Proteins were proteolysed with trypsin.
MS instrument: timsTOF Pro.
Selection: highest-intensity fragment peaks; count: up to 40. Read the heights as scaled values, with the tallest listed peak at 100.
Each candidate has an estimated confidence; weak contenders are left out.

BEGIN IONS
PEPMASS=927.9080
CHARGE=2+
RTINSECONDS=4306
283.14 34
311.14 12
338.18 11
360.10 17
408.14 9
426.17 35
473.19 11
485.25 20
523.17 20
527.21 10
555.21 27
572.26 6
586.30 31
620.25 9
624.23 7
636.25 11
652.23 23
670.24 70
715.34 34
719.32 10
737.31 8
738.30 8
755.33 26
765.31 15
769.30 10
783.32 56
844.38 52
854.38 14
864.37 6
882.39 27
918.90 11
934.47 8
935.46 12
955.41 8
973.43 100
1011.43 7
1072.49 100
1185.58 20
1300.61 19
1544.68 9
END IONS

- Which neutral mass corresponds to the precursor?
  1853.801 Da; that is (m/z − 1.00728) times 2.

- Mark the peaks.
  y2+ at 338.18 | y3+ at 485.25 | y4+ at 586.30 | y5+ at 715.34 | y6+ at 844.38 | y7+ at 973.43 | y8+ at 1072.49 | y9+ at 1185.58 | y10+ at 1300.61 | y12+ at 1544.68 | b2+ at 311.14 | b3+ at 426.17 | b4+ at 555.21 | b5+ at 670.24 | b6+ at 783.32 | b7+ at 882.39 | b8+ at 1011.43 | y7-H2O+ at 955.41 | b5-H2O+ at 652.23 | b6-H2O+ at 765.31 | a2+ at 283.14 | a4+ at 527.21 | a6+ at 755.33 | precursor-H2O++ at 918.90 | internal-DED at 360.10 | internal-YDE at 408.14 | internal-DEDL at 473.19 | internal-YDED at 523.17

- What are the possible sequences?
  1. FYDEDLVEEETFYR (prob. 99%)